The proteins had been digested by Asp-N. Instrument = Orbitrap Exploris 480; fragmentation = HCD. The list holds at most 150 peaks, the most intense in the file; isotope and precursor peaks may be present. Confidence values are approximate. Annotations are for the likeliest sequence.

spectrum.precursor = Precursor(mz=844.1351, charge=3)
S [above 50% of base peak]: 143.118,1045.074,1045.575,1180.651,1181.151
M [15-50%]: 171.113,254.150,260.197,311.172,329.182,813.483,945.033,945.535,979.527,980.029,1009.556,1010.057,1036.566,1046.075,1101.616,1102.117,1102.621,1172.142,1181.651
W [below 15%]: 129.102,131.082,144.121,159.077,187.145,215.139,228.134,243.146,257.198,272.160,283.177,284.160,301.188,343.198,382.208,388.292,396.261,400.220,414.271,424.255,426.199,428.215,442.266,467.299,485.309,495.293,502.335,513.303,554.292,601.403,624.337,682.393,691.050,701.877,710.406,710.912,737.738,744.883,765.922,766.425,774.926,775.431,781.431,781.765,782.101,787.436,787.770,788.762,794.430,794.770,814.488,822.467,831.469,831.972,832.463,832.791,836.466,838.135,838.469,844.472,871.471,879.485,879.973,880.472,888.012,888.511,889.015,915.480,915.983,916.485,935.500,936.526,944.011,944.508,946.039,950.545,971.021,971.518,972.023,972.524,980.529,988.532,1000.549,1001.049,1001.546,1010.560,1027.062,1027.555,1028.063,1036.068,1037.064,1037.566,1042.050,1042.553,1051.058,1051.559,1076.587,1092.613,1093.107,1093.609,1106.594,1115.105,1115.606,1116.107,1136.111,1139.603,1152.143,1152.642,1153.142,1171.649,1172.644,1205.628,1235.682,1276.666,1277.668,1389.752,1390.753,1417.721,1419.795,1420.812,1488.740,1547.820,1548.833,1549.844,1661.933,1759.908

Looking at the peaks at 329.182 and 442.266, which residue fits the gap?
The gap is 113.084, which matches leucine or isoleucine (L/I), residue mass 113.084.

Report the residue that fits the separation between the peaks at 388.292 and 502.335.
A gap of 114.043 fits asparagine (N), residue mass 114.043.

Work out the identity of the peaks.
* 131.08 = internal GT-CO
* 143.12 = a2
* 144.12 = a2 13C
* 159.08 = internal GT
* 171.11 = b2
* 187.15 = internal TL-CO
* 215.14 = internal TL
* 228.13 = b3
* 243.15 = internal NK
* 254.15 = internal IGT-H2O
* 257.20 = internal KK
* 260.20 = y2
* 272.16 = internal IGT
* 301.19 = a4
* 311.17 = b4-H2O
* 329.18 = b4
* 343.20 = internal GTLA
* 388.29 = y3
* 414.27 = a5
* 424.26 = b5-H2O
* 426.20 = internal PDVN
* 428.22 = internal LAEN
* 442.27 = b5
* 485.31 = y4-NH3
* 495.29 = b6-H2O
* 502.34 = y4
* 513.30 = b6
* 554.29 = internal PDVNK
* 601.40 = y5
* 624.34 = b7-H2O
* 682.39 = internal PDVNKK
* 710.41 = y12 2+
* 710.91 = y12 2+ 13C
* 765.92 = y13-H2O 2+
* 766.43 = y13-H2O 2+ 13C
* 774.93 = y13 2+
* 775.43 = y13 2+ 13C
* 787.44 = y21 3+
* 787.77 = y21 3+ 13C
* 813.48 = y7
* 814.49 = y7 13C
* 822.47 = y14-H2O 2+
* 831.47 = y14 2+
* 831.97 = y14 2+ 13C
* 838.14 = precursor-H2O 3+
* 838.47 = precursor-H2O 3+ 13C
* 888.01 = y15 2+
* 888.51 = y15 2+ 13C
* 889.02 = y15 2+ 13C2
* 936.53 = y16-NH3 2+
* 945.03 = y16 2+
* 945.54 = y16 2+ 13C
* 946.04 = y16 2+ 13C2
* 950.55 = y8
* 1000.55 = y17-H2O 2+
* 1001.05 = y17-NH3 2+
* 1001.55 = y17-NH3 2+ 13C
* 1009.56 = y17 2+
* 1010.06 = y17 2+ 13C
* 1010.56 = y17 2+ 13C2
* 1036.07 = y18-H2O 2+
* 1036.57 = y18-NH3 2+
* 1037.06 = y18-NH3 2+ 13C
* 1037.57 = y18-NH3 2+ 13C2
* 1045.07 = y18 2+
* 1045.58 = y18 2+ 13C
* 1046.08 = y18 2+ 13C2
* 1092.61 = y19-H2O 2+
* 1093.11 = y19-NH3 2+
* 1093.61 = y19-NH3 2+ 13C
* 1101.62 = y19 2+
* 1102.12 = y19 2+ 13C
* 1102.62 = y19 2+ 13C2
* 1136.11 = b21 2+
* 1152.14 = y20 2+
* 1152.64 = y20 2+ 13C
* 1153.14 = y20 2+ 13C2
* 1171.65 = y21-H2O 2+
* 1172.14 = y21-NH3 2+
* 1172.64 = y21-NH3 2+ 13C
* 1180.65 = y21 2+
* 1181.15 = y21 2+ 13C
* 1181.65 = y21 2+ 13C2
* 1235.68 = y10
* 1419.80 = y12
* 1661.93 = y14

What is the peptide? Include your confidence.
GIGTLAENLLEALREHPDVNKKI
Confidence: 99%
Close rivals: none in contention